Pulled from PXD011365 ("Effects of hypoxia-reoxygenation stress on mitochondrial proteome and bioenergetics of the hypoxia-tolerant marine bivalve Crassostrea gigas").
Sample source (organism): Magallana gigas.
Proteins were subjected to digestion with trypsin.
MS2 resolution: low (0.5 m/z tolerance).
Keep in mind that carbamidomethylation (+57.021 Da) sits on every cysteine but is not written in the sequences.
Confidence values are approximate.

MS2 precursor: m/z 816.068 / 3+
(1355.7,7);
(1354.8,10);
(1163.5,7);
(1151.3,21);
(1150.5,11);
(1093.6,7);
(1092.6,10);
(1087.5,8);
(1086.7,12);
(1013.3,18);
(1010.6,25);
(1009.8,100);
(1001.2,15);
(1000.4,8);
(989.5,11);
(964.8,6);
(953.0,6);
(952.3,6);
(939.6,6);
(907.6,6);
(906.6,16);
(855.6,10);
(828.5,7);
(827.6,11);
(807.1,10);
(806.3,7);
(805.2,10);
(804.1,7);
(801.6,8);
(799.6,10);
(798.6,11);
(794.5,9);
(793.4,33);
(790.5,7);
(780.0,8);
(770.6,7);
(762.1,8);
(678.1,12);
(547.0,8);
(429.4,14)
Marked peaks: [(1009.8, "y17++"), (793.4, "y6"), (1013.3, "b18++"), (906.6, "y7"), (429.4, "b4"), (1086.7, "b19++"), (678.1, "b13++"), (1150.5, "b20++"), (827.6, "b15++"), (1092.6, "y8"), (1354.8, "b13"), (794.5, "y6 isotope"), (547.0, "y8++"), (762.1, "b14-H2O++"), (1355.7, "b13 isotope"), (1163.5, "y9"), (1093.6, "y8 isotope"), (952.3, "y16-H2O++"), (907.6, "y7 isotope")]
Best candidate: ITDVPTDGDQLQAWLDQQFQK
Probability correct: 0.90
PTMs: none
Molecular formula: C108H164N28O37
Matched intensity: 59%
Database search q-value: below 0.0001